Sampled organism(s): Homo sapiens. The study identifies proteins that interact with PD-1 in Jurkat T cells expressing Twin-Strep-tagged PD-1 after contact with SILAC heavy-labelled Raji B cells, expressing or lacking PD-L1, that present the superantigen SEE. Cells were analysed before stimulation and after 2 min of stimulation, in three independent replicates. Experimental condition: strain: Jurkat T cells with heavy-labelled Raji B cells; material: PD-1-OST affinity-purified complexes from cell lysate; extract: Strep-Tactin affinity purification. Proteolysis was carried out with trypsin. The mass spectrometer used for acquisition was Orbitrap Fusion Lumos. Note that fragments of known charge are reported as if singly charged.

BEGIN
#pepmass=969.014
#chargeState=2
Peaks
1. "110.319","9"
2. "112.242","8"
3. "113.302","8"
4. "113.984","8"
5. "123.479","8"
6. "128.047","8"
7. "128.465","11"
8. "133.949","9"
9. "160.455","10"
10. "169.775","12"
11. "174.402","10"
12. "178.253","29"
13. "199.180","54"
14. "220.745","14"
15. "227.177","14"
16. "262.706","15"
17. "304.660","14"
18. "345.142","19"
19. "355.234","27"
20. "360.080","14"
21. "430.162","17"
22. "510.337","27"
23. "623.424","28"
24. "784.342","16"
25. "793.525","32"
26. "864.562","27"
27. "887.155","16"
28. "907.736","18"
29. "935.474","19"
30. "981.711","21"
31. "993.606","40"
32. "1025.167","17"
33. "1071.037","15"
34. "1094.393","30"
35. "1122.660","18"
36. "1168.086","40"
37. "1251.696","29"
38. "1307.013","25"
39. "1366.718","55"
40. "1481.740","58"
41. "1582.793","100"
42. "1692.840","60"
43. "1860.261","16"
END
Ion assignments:
510.337,y4
623.424,y5
793.525,y7
864.562,y8
993.606,y9
1122.660,y10
1251.696,y11
1366.718,y12
1481.740,y13
1582.793,y14
227.177,b2
355.234,b3
1692.840,y15-H2O
199.180,a2
345.142,int QTD
Top hit: LLQTDDEEEAGLLELLK(+8) (very strong)
Calculated monoisotopic mass: 1936.0132 Da
Organism: Homo sapiens